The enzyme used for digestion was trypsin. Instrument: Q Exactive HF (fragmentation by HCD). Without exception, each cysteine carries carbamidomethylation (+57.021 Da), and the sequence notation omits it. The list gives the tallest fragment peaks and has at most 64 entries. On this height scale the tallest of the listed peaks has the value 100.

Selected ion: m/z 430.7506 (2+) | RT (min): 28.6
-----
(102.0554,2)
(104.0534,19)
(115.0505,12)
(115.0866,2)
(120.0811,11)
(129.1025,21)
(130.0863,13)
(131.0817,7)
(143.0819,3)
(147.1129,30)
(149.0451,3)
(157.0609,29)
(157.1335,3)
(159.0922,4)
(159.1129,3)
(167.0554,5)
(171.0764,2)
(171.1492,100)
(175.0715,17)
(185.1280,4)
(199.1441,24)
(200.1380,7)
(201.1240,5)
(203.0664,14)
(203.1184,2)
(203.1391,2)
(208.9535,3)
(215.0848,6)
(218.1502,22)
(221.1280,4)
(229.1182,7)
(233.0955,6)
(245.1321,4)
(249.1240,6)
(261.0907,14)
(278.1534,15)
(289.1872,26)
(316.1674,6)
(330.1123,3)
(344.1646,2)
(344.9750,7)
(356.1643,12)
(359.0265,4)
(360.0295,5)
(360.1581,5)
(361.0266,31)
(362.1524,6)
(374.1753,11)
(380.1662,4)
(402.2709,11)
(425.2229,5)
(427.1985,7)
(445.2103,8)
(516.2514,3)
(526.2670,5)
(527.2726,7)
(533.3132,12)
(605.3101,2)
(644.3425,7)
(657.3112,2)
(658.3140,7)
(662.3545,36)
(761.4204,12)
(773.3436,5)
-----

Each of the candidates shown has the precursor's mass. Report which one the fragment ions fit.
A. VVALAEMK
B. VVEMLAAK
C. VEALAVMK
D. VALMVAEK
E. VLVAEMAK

(B)
Matches (b and y ions) = 5 for A, 8 for B, 4 for C, 2 for D and 3 for E.

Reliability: very strong
Fragment assignments: 147.11 is y1, 218.15 is y2, 289.19 is y3, 402.27 is y4, 533.31 is y5, 662.35 is y6, 761.42 is y7, 199.14 is b2, 129.10 is y1-H2O, 130.09 is y1-NH3, 200.14 is y2-H2O, 201.12 is y2-NH3, 644.34 is y6-H2O, 171.15 is a2, 115.09 is int AA-CO, 143.08 is int AA, 157.13 is int LA-CO, 185.13 is int LA, 229.12 is int VE, 233.10 is int EM-CO, 245.13 is int ML, 261.09 is int EM, 316.17 is int MLA, 356.16 is int EML-H2O, 360.16 is int VEM, 374.18 is int EML, 445.21 is int EMLA, 102.06 is E immonium, 104.05 is M immonium